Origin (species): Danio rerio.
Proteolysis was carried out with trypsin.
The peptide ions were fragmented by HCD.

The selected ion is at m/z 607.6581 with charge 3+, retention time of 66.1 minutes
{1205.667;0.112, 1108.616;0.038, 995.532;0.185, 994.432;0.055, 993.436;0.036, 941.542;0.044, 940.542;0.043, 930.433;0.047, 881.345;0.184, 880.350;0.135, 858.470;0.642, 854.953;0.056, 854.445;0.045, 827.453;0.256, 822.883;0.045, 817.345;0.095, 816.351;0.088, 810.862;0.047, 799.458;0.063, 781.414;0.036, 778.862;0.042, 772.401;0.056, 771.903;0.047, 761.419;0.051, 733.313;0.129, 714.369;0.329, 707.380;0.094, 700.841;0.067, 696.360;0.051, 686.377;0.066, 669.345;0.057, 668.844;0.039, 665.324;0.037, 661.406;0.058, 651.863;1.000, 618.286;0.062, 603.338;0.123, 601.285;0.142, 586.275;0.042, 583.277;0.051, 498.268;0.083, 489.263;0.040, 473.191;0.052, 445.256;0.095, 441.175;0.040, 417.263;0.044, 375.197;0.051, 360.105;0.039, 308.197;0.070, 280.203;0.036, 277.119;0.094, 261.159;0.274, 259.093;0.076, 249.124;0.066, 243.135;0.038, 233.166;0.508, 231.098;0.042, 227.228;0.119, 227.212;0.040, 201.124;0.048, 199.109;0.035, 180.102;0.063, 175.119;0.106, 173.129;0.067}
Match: LFEEPPIHPTAVVSER - secure, 99%
Mods: none | Molecular formula: C83H129N21O25 | Theoretical neutral mass: 1819.9468 Da | Intensity explained: 57% | Cleavages seen: 9 of 15 | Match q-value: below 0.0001 | Species: Danio rerio | Precursor neutral mass: 1819.952 Da | Residues the ladder does not order: T10-E15
Peak identities:
  175.119 y(1)
  199.109 int(PT)
  231.098 int(EE-CO)
  233.166 a(2)
  249.124 int(FE-CO)
  259.093 int(EE)
  261.159 b(2)
  277.119 int(FE)
  308.197 int(PPI)
  445.256 int(PPIH)
  489.263 y(9)-H2O 2+
  498.268 y(9) 2+
  603.338 y(11) 2+
  651.863 y(12) 2+
  707.380 y(13)-H2O 2+
  761.419 y(7)
  771.903 y(14)-H2O 2+
  772.401 y(14)-NH3 2+
  854.445 y(15) 2+
  854.953 y(15) 2+ 13C
  858.470 y(8)
  995.532 y(9)
  1108.616 y(10)
  1205.667 y(11)
Probable co-eluting peptide: KLEDDILIM[Oxidation]DDQNNK, charge 3, m/z 607.30; its peaks: y(3) 375.197, b(5) 601.285, y(5) 618.286, b(6) 714.369, y(6) 733.313, b(7) 827.453, y(7) 880.350, b(8) 940.542, y(8) 993.436